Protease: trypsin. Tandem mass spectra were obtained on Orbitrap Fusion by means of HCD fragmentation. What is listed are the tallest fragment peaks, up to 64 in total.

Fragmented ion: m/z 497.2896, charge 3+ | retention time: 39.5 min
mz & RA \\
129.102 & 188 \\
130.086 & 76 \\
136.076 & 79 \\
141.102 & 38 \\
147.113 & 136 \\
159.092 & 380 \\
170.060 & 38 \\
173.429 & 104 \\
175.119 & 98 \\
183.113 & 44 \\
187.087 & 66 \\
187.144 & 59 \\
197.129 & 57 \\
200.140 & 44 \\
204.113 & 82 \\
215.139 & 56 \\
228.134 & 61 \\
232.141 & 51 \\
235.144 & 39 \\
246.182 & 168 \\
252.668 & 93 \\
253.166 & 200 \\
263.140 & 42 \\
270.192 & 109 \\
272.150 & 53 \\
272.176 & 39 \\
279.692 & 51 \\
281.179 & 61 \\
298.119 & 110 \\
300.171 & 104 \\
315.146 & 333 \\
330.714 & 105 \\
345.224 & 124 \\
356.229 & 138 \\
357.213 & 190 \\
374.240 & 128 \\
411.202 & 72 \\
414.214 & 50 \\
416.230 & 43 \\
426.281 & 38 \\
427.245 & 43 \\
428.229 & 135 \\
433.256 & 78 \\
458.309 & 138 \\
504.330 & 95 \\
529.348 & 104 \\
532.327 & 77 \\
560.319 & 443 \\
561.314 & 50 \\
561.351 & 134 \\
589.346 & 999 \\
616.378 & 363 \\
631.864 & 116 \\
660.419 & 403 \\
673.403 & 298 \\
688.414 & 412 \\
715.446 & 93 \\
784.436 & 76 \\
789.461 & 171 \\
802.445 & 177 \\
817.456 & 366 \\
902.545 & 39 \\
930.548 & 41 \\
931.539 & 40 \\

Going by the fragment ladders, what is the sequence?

Converting the precursor at m/z 497.2896 (3+) to neutral mass gives 1488.847 Da.

In the y series, reading runs from the C-terminus and begins at water plus a proton (19.018):
y1 147.113: +128.095 = K
y2 246.182: +99.069 = V
y3 374.240: +128.058 = Q
y4 560.319: +186.079 = W
y5 673.403: +113.084 = L/I
y6 802.445: +129.042 = E
Beyond the last y ion, up to the whole peptide (MH+): 687.41 = a gap that this step does not resolve

Starting from a proton (1.007), the b series reads from the N-terminus:
b2 270.192: +269.185 = a gap that fits L/I + R (order open)
b3 433.256: +163.064 = Y
b4 532.327: +99.071 = V
b5 589.346: +57.019 = G
b6 688.414: +99.068 = V
b7 817.456: +129.042 = E
b8 930.548: +113.092 = L/I

Result: {269.185}YVGVELWQVK, incomplete where a mass is shown. L stands for leucine or isoleucine, which have the same mass.

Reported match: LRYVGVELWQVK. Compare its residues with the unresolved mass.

269.185 Da is LR, whose residues add up to 269.185.
Calculated mass 1488.845 Da; observed 1488.847 Da.

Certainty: 0.99
Assigned peaks: 147.11 y1 +K | 246.18 y2 +V | 374.24 y3 +Q | 560.32 y4 +W | 673.40 y5 +L | 802.45 y6 +E | 270.19 b2 +LR | 433.26 b3 +Y | 532.33 b4 +V | 589.35 b5 +G | 688.41 b6 +V | 817.46 b7 +E | 930.55 b8 +L | 129.10 y1-H2O | 130.09 y1-NH3 | 356.23 y3-H2O | 357.21 y3-NH3 | 272.15 y4-NH3++ | 784.44 y6-H2O | 253.17 b2-NH3 | 416.23 b3-NH3 | 504.33 a4 | 561.35 a5 | 660.42 a6 | 789.46 a7 | 902.55 a8 | 200.14 internal QV-CO | 228.13 internal QV | 235.14 internal YV-CO | 263.14 internal YV | 272.18 internal LW-CO | 300.17 internal LW | 315.15 internal WQ | 414.21 internal WQV | 428.23 internal LWQ | 136.08 Y immonium | 159.09 W immonium